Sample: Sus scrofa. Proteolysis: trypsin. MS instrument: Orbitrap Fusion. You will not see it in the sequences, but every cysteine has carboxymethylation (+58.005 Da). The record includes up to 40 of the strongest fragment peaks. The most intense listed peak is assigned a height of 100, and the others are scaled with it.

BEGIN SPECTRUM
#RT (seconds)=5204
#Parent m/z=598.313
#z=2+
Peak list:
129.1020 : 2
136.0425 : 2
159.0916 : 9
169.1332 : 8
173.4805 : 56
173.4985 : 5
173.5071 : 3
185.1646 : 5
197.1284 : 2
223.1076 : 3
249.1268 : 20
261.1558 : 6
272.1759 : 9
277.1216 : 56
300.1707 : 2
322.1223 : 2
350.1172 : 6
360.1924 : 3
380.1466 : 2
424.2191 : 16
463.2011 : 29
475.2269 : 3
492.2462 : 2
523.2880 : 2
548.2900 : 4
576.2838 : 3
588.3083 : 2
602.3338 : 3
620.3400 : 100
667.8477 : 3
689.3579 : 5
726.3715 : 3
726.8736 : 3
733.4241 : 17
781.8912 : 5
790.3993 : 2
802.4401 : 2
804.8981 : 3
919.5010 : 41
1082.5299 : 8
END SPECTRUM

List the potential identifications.
LM[+31.9898]WIPVYGGK
Assignment confidence: probable

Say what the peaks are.
620.34 → y6
277.12 → b2
919.50 → y8
463.20 → b3
249.13 → a2
733.42 → y7
424.22 → y4
272.18 → int(WI-CO)
159.09 → Imm-W
169.13 → int(PV-CO)
1082.53 → y9
261.16 → y3
350.12 → int(M[+31.9898]W)
548.29 → a4
360.19 → int(PVY)
576.28 → b4
300.17 → int(WI)
523.29 → y5
322.12 → int(M[+31.9898]W-CO)
197.13 → int(PV)
129.10 → y1-H2O

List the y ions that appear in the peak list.
y3, y4, y5, y6, y7, y8 and y9.

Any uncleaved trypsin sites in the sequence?
None present.